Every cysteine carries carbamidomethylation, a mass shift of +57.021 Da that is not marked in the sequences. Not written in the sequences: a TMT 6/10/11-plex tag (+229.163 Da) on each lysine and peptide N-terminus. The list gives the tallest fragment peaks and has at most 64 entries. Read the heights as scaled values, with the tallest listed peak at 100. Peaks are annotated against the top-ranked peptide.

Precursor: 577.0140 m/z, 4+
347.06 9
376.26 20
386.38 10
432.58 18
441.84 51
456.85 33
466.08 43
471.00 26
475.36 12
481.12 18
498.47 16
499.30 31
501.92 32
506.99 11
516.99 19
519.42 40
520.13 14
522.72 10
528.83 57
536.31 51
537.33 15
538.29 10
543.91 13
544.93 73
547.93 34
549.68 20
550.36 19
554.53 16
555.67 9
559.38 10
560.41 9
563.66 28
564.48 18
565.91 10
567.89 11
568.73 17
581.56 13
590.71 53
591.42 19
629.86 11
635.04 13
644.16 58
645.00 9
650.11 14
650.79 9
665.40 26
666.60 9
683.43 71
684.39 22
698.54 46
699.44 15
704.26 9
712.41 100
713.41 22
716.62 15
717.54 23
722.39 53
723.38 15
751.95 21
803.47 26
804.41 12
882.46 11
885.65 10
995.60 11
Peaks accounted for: [(376.26, "y1+"), (536.31, "y2+"), (665.40, "y3+"), (722.39, "y4+"), (882.46, "y5+"), (441.84, "y5++"), (683.43, "y9++"), (751.95, "y10++"), (501.92, "y10+++"), (803.47, "b6+"), (471.00, "b7++"), (712.41, "b11++"), (528.83, "b12+++"), (547.93, "b13+++"), (885.65, "b14++"), (499.30, "b8++ or b3+"), (590.71, "b14+++ or y7++"), (644.16, "b10++ or b15+++"), (537.33, "y2+ isotope"), (666.60, "y3+ isotope"), (723.38, "y4+ isotope"), (804.41, "b6+ isotope")]
Candidate sequences:
  GVLCSGHGECHCGECK | 99%
Modifications: only the fixed ones
Formula: C86[13C]8H151N27[15N]2O30S4
Monoisotopic mass: 2304.0274 Da
Matched intensity: 51%
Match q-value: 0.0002

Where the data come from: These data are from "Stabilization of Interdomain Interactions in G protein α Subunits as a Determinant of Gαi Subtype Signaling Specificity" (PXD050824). The sample under study is from Homo sapiens. Digestion enzyme: trypsin. MS instrument: Orbitrap Fusion | fragmentation: CID. Fragment tolerance: 0.5 m/z.